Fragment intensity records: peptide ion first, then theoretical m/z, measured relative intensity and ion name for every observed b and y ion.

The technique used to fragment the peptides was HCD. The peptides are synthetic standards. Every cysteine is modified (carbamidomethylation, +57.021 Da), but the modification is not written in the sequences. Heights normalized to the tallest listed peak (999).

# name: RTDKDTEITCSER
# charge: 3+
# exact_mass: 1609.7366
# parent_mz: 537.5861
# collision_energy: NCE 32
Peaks
  652.272 | 999 y5
  765.356 | 440 y6
  551.224 | 360 y4
  846.395 | 220 b7
  373.183 | 160 b3
  616.305 | 160 b5
  423.701 | 140 b7^2+
  391.194 | 130 y3
  175.119 | 110 y1
  894.399 | 110 y7
  480.243 | 100 b8^2+
  308.656 | 90 b5^2+
  359.180 | 80 b6^2+
  501.278 | 80 b4
  326.640 | 60 y5^2+
  995.446 | 60 y8
  959.479 | 50 b8
  276.116 | 20 y4^2+
  304.162 | 20 y2
  383.182 | 20 y6^2+
  717.353 | 20 b6
  251.143 | 10 b4^2+
  258.156 | 10 b2

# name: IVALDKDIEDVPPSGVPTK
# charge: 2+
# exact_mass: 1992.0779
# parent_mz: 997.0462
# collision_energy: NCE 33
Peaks
  782.441 | 999 y8
  345.213 | 649 y3
  996.536 | 400 y10
  284.197 | 260 b3
  1211.652 | 200 b11
  213.160 | 190 b2
  755.430 | 160 b7
  881.509 | 160 y9
  1125.579 | 130 y11
  1112.583 | 120 b10
  1353.690 | 110 y13
  147.113 | 90 y1
  685.388 | 90 y7
  501.303 | 80 y5
  1238.663 | 80 y12
  868.514 | 70 b8
  248.160 | 60 y2
  890.970 | 60 y17^2+
  512.308 | 50 b5
  588.335 | 50 y6
  741.396 | 50 y14^2+
  1481.785 | 40 y14
  1596.812 | 40 y15
  444.282 | 30 y4
  798.909 | 20 y15^2+
  855.451 | 20 y16^2+
  940.504 | 20 y18^2+
  1405.757 | 20 b13
  1648.879 | 20 b16
  397.281 | 10 b4
  640.403 | 10 b6

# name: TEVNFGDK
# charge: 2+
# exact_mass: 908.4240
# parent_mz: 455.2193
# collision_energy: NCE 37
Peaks
  466.230 | 999 y4
  319.161 | 889 y3
  231.098 | 839 b2
  679.341 | 709 y6
  580.273 | 649 y5
  147.113 | 350 y1
  262.140 | 320 y2
  808.384 | 130 y7
  330.166 | 20 b3

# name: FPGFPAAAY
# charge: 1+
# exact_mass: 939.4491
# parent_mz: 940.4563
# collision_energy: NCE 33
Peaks
  492.245 | 999 y5
  302.150 | 939 b3
  449.218 | 330 b4
  245.128 | 210 b2
  688.345 | 140 b7
  793.388 | 130 y8
  182.081 | 120 y1
  617.308 | 120 b6
  324.155 | 90 y3
  639.314 | 90 y6
  253.118 | 70 y2
  759.382 | 70 b8
  546.271 | 50 b5
  395.193 | 40 y4

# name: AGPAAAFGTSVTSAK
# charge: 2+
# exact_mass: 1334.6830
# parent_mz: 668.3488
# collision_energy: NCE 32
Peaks
  968.505 | 999 y10
  897.468 | 939 y9
  750.399 | 689 y8
  1039.542 | 629 y11
  368.193 | 430 b5
  226.119 | 400 b3
  297.156 | 350 b4
  604.320 | 320 y13^2+
  406.230 | 220 y4
  439.230 | 220 b6
  1110.579 | 180 y12
  693.378 | 120 y7
  305.182 | 100 y3
  592.330 | 90 y6
  147.113 | 70 y1
  505.298 | 70 y5
  586.298 | 70 b7
  218.150 | 40 y2
  1207.632 | 30 y13
  632.830 | 20 y14^2+